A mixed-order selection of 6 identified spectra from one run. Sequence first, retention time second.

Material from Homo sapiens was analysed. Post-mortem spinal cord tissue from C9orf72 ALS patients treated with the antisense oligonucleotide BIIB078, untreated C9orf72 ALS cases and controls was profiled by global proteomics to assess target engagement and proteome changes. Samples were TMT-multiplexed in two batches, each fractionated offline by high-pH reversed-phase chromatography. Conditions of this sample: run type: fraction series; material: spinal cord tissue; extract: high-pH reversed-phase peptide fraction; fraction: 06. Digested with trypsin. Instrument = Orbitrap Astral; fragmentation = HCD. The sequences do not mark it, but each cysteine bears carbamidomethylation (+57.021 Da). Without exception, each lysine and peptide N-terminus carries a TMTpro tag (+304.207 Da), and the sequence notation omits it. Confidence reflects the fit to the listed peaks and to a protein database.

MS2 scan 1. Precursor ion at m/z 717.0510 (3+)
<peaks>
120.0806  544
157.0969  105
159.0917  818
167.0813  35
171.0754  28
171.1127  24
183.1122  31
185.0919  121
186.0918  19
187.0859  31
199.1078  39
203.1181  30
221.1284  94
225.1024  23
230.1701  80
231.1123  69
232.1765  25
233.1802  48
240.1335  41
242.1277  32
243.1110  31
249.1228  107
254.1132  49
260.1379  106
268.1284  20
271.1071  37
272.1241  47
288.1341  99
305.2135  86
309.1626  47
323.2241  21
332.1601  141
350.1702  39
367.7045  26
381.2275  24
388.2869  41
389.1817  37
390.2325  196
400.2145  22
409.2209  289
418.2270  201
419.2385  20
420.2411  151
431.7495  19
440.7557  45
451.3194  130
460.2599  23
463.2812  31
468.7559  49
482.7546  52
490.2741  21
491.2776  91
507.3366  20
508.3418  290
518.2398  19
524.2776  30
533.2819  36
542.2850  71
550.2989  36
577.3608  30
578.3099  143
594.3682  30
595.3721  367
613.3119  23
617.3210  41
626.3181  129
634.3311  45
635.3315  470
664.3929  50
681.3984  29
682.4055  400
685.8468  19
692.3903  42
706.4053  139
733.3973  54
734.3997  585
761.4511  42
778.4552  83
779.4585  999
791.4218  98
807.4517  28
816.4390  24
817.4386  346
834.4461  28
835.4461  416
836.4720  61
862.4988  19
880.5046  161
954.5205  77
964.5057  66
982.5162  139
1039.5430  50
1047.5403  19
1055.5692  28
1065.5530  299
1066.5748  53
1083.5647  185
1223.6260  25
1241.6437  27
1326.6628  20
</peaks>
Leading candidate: DASGVTFTWTPSSGK
Confidence: 99%
Peak labels: 779.4585 = y5, 159.0917 = immonium W, 734.3997 = b5, 120.0806 = immonium F, 635.3315 = b4, 835.4461 = b6, 682.4055 = y4, 595.3721 = y3, 817.4386 = b6-H2O, 1065.5530 = b8-H2O, 508.3418 = y2, 390.2325 = y5++, 1083.5647 = b8, 880.5046 = y6, 420.2411 = b1, 578.3099 = b3, 332.1601 = internal TFT-H2O, 706.4053 = a5, 982.5162 = b7, 451.3194 = y1, 185.0919 = internal PS, 249.1228 = internal TF, 260.1379 = internal TW-CO, 157.0969 = internal GV, 288.1341 = internal TW, 221.1284 = internal TF-CO, 491.2776 = b2, 305.2135 = intact tag, 954.5205 = a7, 231.1123 = internal TF-H2O, 964.5057 = b7-H2O, 1066.5748 = y7, 664.3929 = y4-H2O, 254.1132 = internal PSS-H2O, 272.1241 = internal PSS, 440.7557 = y6++, 761.4511 = y5-H2O, 617.3210 = b4-H2O, 199.1078 = internal TP, 350.1702 = internal TFT, 389.1817 = internal TWT, 167.0813 = internal PS-H2O, 463.2812 = a2, 577.3608 = y3-H2O, 1055.5692 = a8, 807.4517 = a6, 381.2275 = y5-H2O++, 171.1127 = internal TP-CO, 862.4988 = y6-H2O, 431.7495 = y6-H2O++
Elution time: 8.7 minutes

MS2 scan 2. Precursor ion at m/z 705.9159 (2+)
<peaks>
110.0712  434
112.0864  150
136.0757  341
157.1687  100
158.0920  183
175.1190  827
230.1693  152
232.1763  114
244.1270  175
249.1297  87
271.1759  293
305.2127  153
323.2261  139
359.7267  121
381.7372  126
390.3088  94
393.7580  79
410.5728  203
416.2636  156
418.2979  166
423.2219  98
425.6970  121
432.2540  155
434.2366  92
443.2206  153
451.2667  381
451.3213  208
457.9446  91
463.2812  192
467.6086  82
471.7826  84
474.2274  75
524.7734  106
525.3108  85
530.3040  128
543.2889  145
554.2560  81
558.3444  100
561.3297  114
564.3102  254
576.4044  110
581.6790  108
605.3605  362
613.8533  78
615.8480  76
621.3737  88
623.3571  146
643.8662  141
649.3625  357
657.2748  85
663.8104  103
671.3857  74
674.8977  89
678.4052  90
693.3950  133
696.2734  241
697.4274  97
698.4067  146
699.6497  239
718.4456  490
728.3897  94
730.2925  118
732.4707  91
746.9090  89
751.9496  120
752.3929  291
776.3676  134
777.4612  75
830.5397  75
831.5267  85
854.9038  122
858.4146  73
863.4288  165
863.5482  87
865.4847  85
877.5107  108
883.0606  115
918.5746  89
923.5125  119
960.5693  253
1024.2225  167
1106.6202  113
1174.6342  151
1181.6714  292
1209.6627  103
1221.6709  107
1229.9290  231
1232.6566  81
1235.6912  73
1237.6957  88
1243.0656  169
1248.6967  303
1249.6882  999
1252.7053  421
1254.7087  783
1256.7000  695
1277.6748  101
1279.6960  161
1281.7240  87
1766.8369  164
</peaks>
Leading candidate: GTAAILEYLR
Confidence: 99%
Peak labels: 175.1190 = y1, 718.4456 = b5, 451.2667 = y3, 605.3605 = b4, 136.0757 = immonium Y, 271.1759 = y2-NH3, 960.5693 = b7, 463.2812 = b2, 158.0920 = y1-NH3, 244.1270 = internal TAA, 305.2127 = intact tag, 112.0864 = immonium R-NH3, 693.3950 = y5, 877.5107 = y7, 434.2366 = y3-NH3, 525.3108 = y9++, 831.5267 = b6
Elution time: 10.7 minutes

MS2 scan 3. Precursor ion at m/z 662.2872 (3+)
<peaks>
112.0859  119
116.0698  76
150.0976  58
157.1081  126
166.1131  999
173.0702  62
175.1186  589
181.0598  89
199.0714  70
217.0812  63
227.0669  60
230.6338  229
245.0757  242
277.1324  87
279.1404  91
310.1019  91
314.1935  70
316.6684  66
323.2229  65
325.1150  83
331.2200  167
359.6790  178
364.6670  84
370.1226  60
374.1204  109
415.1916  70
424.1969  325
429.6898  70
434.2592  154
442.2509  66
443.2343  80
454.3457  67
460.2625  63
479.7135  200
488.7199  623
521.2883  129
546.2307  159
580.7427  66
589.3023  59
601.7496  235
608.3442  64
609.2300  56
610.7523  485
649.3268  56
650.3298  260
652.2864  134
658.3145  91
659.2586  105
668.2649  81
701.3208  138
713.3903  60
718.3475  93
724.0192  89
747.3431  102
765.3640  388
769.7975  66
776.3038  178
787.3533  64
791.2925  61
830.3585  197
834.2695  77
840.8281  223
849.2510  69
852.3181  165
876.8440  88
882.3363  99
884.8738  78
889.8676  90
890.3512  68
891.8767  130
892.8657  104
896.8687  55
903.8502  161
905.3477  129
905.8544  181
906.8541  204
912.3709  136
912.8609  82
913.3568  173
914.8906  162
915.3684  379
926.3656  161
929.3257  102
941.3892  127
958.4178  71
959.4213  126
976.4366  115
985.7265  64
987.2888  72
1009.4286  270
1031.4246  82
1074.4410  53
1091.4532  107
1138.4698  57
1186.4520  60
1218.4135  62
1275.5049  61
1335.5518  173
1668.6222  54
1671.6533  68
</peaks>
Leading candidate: ESEDEDEEEEERR
Confidence: 99%
Peak labels: 166.1131 = y2++, 488.7199 = y7++, 175.1186 = y1, 610.7523 = y9++, 765.3640 = b4, 424.1969 = y6++, 1009.4286 = b6, 650.3298 = b3, 245.0757 = internal ED, 601.7496 = y9-H2O++, 230.6338 = y3++, 479.7135 = y7-H2O++, 830.3585 = y6-NH3, 359.6790 = y5++, 776.3038 = y12++, 1335.5518 = y10, 331.2200 = y2, 546.2307 = y8++, 434.2592 = b1, 701.3208 = y5-NH3, 521.2883 = b2, 959.4213 = y7-NH3, 157.1081 = y1-H2O, 112.0859 = immonium R-NH3, 976.4366 = y7, 374.1204 = internal EDE, 1091.4532 = y8, 659.2586 = y10-H2O++, 747.3431 = b4-H2O, 718.3475 = y5, 668.2649 = y10++, 443.2343 = y3-NH3, 958.4178 = y7-H2O, 314.1935 = y2-NH3, 415.1916 = y6-H2O++, 199.0714 = internal SE-H2O, 442.2509 = y3-H2O, 460.2625 = y3, 217.0812 = internal SE, 227.0669 = internal ED-H2O, 589.3023 = y4, 1138.4698 = b7, 896.8687 = b12-H2O++, 1074.4410 = y8-NH3
Elution time: 1.4 minutes

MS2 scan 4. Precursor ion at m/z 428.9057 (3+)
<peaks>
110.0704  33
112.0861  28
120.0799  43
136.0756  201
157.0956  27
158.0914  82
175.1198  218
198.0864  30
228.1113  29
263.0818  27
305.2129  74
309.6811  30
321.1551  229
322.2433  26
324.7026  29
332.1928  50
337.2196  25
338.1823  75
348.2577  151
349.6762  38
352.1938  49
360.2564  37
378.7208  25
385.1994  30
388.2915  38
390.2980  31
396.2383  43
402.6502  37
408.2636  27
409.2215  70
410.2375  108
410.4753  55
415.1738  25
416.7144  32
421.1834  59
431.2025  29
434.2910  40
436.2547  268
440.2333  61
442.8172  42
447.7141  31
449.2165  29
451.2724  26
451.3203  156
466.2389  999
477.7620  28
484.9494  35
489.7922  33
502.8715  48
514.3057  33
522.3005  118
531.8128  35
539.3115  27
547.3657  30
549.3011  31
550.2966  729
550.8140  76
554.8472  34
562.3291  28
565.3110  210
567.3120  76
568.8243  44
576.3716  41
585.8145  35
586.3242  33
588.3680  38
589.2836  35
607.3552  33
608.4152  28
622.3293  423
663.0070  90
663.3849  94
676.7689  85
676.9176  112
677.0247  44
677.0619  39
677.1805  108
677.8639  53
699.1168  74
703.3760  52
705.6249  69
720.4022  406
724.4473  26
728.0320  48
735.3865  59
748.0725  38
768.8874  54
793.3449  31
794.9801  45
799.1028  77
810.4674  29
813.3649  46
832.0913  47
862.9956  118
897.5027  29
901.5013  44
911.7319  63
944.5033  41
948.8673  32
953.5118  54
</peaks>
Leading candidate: MNLGVGAYR
Confidence: 99%
Peak labels: 466.2389 = y4, 550.2966 = b2, 622.3293 = y6, 720.4022 = b4, 436.2547 = b1, 321.1551 = y2-NH3, 175.1198 = y1, 565.3110 = y5, 136.0756 = immonium Y, 522.3005 = a2, 663.3849 = b3, 158.0914 = y1-NH3, 338.1823 = y2, 305.2129 = intact tag, 409.2215 = y3, 703.3760 = b4-NH3, 416.7144 = y8-NH3++, 449.2165 = y4-NH3, 112.0861 = immonium R-NH3, 408.2636 = a1, 157.0956 = internal GV
Elution time: 5.1 minutes

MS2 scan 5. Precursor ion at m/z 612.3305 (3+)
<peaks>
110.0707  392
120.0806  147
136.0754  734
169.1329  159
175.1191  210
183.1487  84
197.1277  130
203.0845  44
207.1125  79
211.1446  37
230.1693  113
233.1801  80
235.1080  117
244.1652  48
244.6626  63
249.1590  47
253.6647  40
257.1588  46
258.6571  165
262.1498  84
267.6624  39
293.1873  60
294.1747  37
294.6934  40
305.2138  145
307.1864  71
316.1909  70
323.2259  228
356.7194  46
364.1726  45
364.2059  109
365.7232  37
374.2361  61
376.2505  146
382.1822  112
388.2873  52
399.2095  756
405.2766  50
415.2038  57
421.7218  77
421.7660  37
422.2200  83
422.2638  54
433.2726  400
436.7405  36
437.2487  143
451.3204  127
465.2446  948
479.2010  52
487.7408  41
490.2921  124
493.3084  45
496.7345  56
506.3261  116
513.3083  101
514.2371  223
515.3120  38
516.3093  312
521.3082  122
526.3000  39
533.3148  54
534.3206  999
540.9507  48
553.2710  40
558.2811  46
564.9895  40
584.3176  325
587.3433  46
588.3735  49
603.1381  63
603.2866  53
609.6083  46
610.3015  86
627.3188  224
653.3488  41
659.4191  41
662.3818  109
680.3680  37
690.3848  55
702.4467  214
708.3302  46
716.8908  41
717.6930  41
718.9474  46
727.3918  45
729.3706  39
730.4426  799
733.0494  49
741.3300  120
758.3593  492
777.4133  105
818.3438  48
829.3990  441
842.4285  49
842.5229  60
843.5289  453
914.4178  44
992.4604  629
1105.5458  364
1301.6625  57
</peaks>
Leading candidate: QTPVLYAMLDHSR
Confidence: 99%
Peak labels: 534.3206 = b2, 730.4426 = b4, 399.2095 = y3, 136.0754 = immonium Y, 992.4604 = y8, 758.3593 = y6, 843.5289 = b5, 829.3990 = y7, 433.2726 = b1, 110.0707 = immonium H, 1105.5458 = y9, 516.3093 = b2-H2O, 627.3188 = y5, 514.2371 = y4, 702.4467 = a4, 175.1191 = y1, 169.1329 = internal PV-CO, 305.2138 = intact tag, 197.1277 = internal PV, 741.3300 = y6-NH3, 235.1080 = internal YA, 506.3261 = a2, 382.1822 = y3-NH3, 262.1498 = y2, 207.1125 = internal YA-CO, 1301.6625 = y11, 415.2038 = y7++, 496.7345 = y8++, 405.2766 = a1, 203.0845 = internal AM, 553.2710 = y9++
Elution time: 7.4 minutes

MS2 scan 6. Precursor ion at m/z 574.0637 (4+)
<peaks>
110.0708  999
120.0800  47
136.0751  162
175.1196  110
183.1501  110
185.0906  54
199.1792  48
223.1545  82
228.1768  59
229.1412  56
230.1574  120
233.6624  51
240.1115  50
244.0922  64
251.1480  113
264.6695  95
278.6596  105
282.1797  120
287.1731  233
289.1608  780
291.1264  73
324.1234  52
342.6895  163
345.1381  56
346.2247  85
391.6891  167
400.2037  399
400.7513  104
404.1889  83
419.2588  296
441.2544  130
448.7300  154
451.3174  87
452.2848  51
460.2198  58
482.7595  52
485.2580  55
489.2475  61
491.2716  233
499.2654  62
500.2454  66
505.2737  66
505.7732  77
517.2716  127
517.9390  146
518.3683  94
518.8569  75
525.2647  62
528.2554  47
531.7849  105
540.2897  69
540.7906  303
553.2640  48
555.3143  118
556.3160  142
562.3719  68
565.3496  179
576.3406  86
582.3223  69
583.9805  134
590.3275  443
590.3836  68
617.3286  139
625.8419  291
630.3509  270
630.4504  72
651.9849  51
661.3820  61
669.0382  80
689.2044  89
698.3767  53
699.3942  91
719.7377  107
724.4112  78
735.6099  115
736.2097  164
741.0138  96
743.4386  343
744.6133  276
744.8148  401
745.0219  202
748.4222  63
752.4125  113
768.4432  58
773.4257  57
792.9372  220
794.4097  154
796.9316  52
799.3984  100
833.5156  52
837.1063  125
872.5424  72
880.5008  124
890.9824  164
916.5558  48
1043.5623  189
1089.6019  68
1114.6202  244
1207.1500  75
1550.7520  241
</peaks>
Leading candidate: NHQDPLAVAYHLIIDNR
Confidence: 99%
Peak labels: 110.0708 = immonium H, 289.1608 = y2, 590.3275 = b8++, 400.2037 = b4++, 743.4386 = y6, 540.7906 = b7++, 419.2588 = b1, 625.8419 = b9++, 630.3509 = y5, 1043.5623 = y8, 391.6891 = b4-NH3++, 342.6895 = b3++, 136.0751 = immonium Y, 448.7300 = b5++, 556.3160 = b2, 617.3286 = b9-NH3++, 517.2716 = y4, 880.5008 = y7, 282.1797 = internal PLA, 251.1480 = internal HL, 175.1196 = y1, 278.6596 = b2++, 531.7849 = b7-H2O++, 799.3984 = b4, 699.3942 = y12++, 404.1889 = y3, 223.1545 = internal HL-CO, 669.0382 = b15+++, 505.7732 = b6++ M+1, 500.2454 = y4-NH3, 505.2737 = b6++, 244.0922 = internal QD, 499.2654 = y4-H2O, 698.3767 = b10-H2O++, 796.9316 = y14-NH3++, 452.2848 = internal PLAVA
Elution time: 10.7 minutes